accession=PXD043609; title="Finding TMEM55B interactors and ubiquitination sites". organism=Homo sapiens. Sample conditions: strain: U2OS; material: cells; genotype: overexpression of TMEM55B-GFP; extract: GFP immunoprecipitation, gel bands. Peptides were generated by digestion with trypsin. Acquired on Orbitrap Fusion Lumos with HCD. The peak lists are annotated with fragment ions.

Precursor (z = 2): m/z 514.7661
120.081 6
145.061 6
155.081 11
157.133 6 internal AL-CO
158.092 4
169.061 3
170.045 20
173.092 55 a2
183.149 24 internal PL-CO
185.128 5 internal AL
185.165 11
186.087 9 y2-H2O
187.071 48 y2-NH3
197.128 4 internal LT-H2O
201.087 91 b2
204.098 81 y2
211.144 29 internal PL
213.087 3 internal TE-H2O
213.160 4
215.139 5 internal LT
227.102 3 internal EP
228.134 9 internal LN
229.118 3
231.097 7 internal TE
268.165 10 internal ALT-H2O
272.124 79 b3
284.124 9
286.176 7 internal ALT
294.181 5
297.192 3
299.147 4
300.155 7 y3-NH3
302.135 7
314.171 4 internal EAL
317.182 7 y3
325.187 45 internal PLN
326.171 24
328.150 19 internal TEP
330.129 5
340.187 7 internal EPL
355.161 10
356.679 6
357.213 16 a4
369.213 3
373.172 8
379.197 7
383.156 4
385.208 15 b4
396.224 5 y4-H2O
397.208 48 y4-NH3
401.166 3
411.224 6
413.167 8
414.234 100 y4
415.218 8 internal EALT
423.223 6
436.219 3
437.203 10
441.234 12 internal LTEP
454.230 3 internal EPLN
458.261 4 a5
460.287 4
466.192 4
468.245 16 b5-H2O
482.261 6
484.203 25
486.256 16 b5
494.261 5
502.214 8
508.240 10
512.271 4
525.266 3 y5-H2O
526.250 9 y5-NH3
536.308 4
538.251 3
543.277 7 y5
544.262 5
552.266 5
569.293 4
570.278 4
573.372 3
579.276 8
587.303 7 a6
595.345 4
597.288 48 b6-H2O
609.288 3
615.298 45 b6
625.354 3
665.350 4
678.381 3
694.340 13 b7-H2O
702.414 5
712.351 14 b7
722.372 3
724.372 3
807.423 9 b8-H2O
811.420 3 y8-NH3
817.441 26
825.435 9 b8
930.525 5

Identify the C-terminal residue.
The residue is alanine (A).

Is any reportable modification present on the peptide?
No modification to report.

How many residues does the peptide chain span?
The peptide is 10 residues long.

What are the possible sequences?
AEALTEPLNA, probability 0.99

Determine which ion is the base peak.
Ion y4 is the peak at m/z 414.234: the last 4 residues (PLNA), charge 1+.